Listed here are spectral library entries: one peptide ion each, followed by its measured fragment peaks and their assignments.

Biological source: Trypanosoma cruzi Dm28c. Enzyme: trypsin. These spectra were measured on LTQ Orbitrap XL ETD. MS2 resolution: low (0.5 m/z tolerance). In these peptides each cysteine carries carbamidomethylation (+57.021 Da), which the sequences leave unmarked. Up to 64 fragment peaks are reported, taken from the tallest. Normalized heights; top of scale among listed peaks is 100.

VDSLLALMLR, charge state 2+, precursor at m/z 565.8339
215.08 [5.8] = b2
284.08 [8.9] = b3-H2O
288.16 [14.0] = y2
302.17 [5.2] = b3
322.24 [7.0]
323.28 [6.8]
335.05 [5.5]
369.25 [14.3]
383.18 [5.6]
387.26 [5.3] = a4
397.18 [17.5] = b4-H2O
413.23 [5.6]
415.29 [8.1] = b4 or y7²⁺
419.29 [47.1] = y3
420.36 [8.4] = y3 13C
429.18 [9.2]
437.28 [6.5]
449.95 [22.4]
452.11 [9.5]
460.27 [5.8]
472.27 [7.2]
478.15 [5.2]
483.26 [6.7]
493.27 [5.4]
496.35 [5.6]
500.23 [13.2]
501.47 [6.5]
502.30 [9.0]
504.33 [5.3]
506.35 [6.9]
508.94 [5.2]
510.33 [18.4] = b5-H2O
511.25 [5.3] = b5-H2O 13C
519.34 [9.8]
520.28 [11.7]
521.24 [9.7]
521.92 [7.8]
525.33 [5.9]
526.88 [5.5]
528.28 [24.0] = b5
529.24 [13.1]
530.23 [20.5]
531.31 [8.0]
532.33 [49.1] = y4
533.41 [17.0] = y4 13C
536.25 [5.6]
537.34 [13.2]
538.26 [9.0]
581.44 [6.3] = b6-H2O
599.40 [17.2] = b6
603.40 [100.0] = y5
604.40 [17.6] = y5 13C
635.36 [8.0]
694.36 [5.9] = b7-H2O
712.45 [14.1] = b7
716.49 [62.5] = y6
717.46 [16.1] = y6 13C
748.56 [6.8]
829.62 [6.3] = y7
843.33 [10.0]
863.46 [9.4]
916.66 [16.4] = y8
917.59 [5.8] = y8 13C
962.51 [8.5]
Match confidence: confident

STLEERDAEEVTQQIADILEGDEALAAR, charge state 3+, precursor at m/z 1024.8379
552.41 [15.8]
606.65 [24.4]
647.76 [19.3]
676.35 [18.2]
727.42 [16.7] = y7-H2O
734.83 [12.6]
744.83 [14.4] = b13²⁺
745.57 [25.1] = y7
753.99 [15.7]
802.36 [100.0] = y8
803.44 [36.8] = y8 13C
809.17 [27.8] = b14²⁺
822.35 [17.8]
825.39 [12.5]
865.68 [21.9] = b15²⁺
892.04 [12.1] = b16-H2O²⁺
902.14 [21.4]
913.96 [12.3]
931.52 [30.3] = y9
932.41 [29.0]
935.30 [14.5]
951.39 [21.5]
952.41 [16.6]
955.45 [17.3]
958.61 [17.8] = b17²⁺
1044.47 [41.1] = y10
1045.50 [36.3]
1046.86 [24.6]
1051.60 [11.9]
1062.70 [13.5] = b19-H2O²⁺
1064.54 [25.3]
1065.53 [21.3]
1071.72 [21.9] = b19²⁺
1077.14 [19.3]
1078.19 [22.8]
1084.50 [20.5]
1085.53 [15.5]
1136.38 [59.5] = b20²⁺
1157.60 [19.8] = y11
1160.51 [13.1] = b10
1164.70 [14.2] = b21²⁺
1183.57 [17.8]
1259.69 [16.0] = b11
1273.68 [14.4]
1296.52 [16.1]
1308.66 [16.4]
1314.02 [12.9]
1322.42 [29.3] = b24²⁺
1323.17 [26.2]
1343.65 [15.3] = y13
1360.92 [12.0]
1365.56 [12.6]
1369.92 [42.6] = b25-H2O²⁺
1378.88 [48.0] = b25²⁺
1379.86 [31.9]
1414.81 [54.6]
1449.95 [22.1] = b27²⁺
1450.79 [16.1]
1488.70 [24.1] = b13
1489.74 [15.6] = b13 13C
1506.78 [63.4]
1507.82 [50.2]
1567.73 [14.3]
1568.72 [24.9]
Match confidence: confident

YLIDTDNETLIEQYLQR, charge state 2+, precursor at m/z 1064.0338
416.25 [9.0] = y3
579.30 [16.8] = y4
580.38 [4.3] = y4 13C
688.18 [3.6]
690.46 [4.1]
707.35 [28.0] = y5
708.41 [6.6] = y5 13C
790.45 [3.9]
818.50 [8.3] = y6-H2O or b7-NH3
819.39 [7.8]
836.40 [100.0] = y6
837.47 [24.7] = y6 13C
896.49 [3.7]
900.20 [3.8]
913.51 [4.8]
917.40 [6.0]
925.91 [5.7] = y15²⁺
927.25 [5.3]
932.54 [8.5] = y7-NH3
946.58 [9.7]
947.49 [5.7]
949.49 [47.5] = y7
950.57 [19.5] = y7 13C
951.65 [4.1]
964.57 [5.5]
965.46 [3.8]
974.08 [4.0]
979.26 [5.2]
983.25 [6.3]
989.67 [4.4]
992.19 [4.5]
1000.32 [6.9]
1011.35 [6.1]
1012.53 [4.4]
1014.53 [6.8]
1019.78 [6.5]
1029.37 [6.8]
1030.44 [7.9]
1031.74 [16.8]
1116.48 [4.6]
1143.36 [5.1]
1160.48 [9.3] = b10-H2O
1161.49 [4.5]
1162.44 [3.8]
1163.61 [40.4] = y9
1164.50 [22.7] = y9 13C
1178.53 [12.8] = b10
1179.64 [6.9] = b10 13C
1273.59 [7.2] = b11-H2O
1274.59 [10.7] = b11-NH3
1291.58 [11.2] = b11
1292.69 [14.1] = y10
1293.62 [6.0] = y10 13C
1298.68 [3.8]
1366.97 [4.9]
1406.74 [8.0] = y11
1407.75 [8.5] = y11 13C
1521.74 [7.5] = y12
1522.62 [3.9] = y12 13C
1548.67 [4.8] = b13
1622.82 [6.9] = y13
1712.00 [4.3]
1737.77 [12.2] = y14
1738.87 [9.9] = y14 13C
Match confidence: confident

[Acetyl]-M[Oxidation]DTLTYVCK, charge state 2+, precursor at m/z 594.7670
190.16 [14.6] = b1
286.27 [15.1]
305.27 [11.4] = b2
307.18 [21.5] = y2
331.17 [14.3]
341.13 [23.6]
353.28 [11.6]
388.29 [13.1] = y3-H2O or b3-H2O
399.20 [14.0]
406.29 [24.8] = y3 or b3
422.28 [12.8]
423.36 [13.4]
438.27 [14.4]
439.24 [22.7]
440.22 [99.2]
441.20 [100.0]
442.28 [21.6]
443.25 [15.0]
459.29 [17.6]
460.28 [13.8]
461.37 [17.1]
471.33 [12.1]
472.29 [13.2]
474.27 [23.3]
475.30 [14.2]
487.44 [11.8]
489.36 [11.5]
501.30 [27.1] = b4-H2O
502.53 [14.4]
504.40 [11.1]
507.06 [25.9]
508.24 [26.0]
509.38 [12.4]
512.43 [19.3]
517.06 [21.1]
518.11 [23.0]
519.22 [17.5]
520.16 [12.8]
530.36 [14.0]
531.40 [13.9]
534.36 [11.3]
537.10 [22.7]
538.27 [12.4]
548.28 [29.0]
549.25 [22.4]
550.36 [16.4]
558.26 [20.3]
559.28 [27.6]
560.35 [12.1]
561.56 [12.6]
562.74 [28.3]
566.15 [31.2]
567.27 [18.0]
568.14 [11.7]
569.33 [30.5] = y4
620.46 [14.7]
670.47 [43.5] = y5
765.44 [16.0] = b6-H2O or y6-H2O
783.48 [19.8] = y6
784.85 [15.0]
790.88 [18.9]
882.55 [11.8] = b7
981.58 [12.8] = y8-H2O
999.58 [26.7] = y8
Match confidence: confident